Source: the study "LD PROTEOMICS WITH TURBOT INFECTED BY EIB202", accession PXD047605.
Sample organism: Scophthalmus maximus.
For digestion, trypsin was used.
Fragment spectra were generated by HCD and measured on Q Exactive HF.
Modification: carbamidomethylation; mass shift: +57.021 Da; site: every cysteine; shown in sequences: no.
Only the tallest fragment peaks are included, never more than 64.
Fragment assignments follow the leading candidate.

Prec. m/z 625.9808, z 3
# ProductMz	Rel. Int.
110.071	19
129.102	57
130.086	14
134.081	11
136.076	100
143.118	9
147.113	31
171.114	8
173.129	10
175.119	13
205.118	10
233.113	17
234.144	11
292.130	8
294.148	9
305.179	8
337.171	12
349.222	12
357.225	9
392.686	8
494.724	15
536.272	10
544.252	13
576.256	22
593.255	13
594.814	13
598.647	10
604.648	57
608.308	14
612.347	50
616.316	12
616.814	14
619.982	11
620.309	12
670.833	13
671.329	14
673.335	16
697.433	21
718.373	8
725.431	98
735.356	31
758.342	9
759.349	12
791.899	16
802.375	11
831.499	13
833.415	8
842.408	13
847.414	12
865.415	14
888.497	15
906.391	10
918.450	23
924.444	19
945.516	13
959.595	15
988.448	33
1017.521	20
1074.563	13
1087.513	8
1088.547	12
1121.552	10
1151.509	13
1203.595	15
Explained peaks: y1 147.113, y2 294.148, y4 536.272, y5 673.335, y5^2 337.171, y6 802.375, y8 988.448, y8^2 494.724, y9 1151.509, y9^2 576.256, b3 357.225, b6 612.347, b7 725.431, b8 888.497, b9 945.516, b10 1074.563, b11 1203.595, b12^2 670.833, b13^2 735.356, b14^2 791.899, b15^2 865.415, y1-18 129.102, y1-17 130.086, y6-18^2 392.686, y8-64 924.444, y9-64 1087.513, y9-64^2 544.252, a2 173.129, a7 697.433, precursor-64^3 604.648, precursor-18^3 619.982, precursor-17^3 620.309, int GI-28 143.118, int GI 171.114, imm H 110.071, imm Y 136.076, b12^2 isotope 671.329
Candidates, best first:
1. SLRPTGIYGEEHELM[+15.9949]K | 99%
Monoisotopic mass: 1874.9196 Da | Precursor mass error: +0.5 ppm | Explained intensity: 72% | Bonds covered: 11 of 15 | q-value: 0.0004 | Precursor neutral mass: 1874.921 Da | Specificity: one end was not made by the enzyme | Order not fixed by the main ion series: S1-R3, P4-G6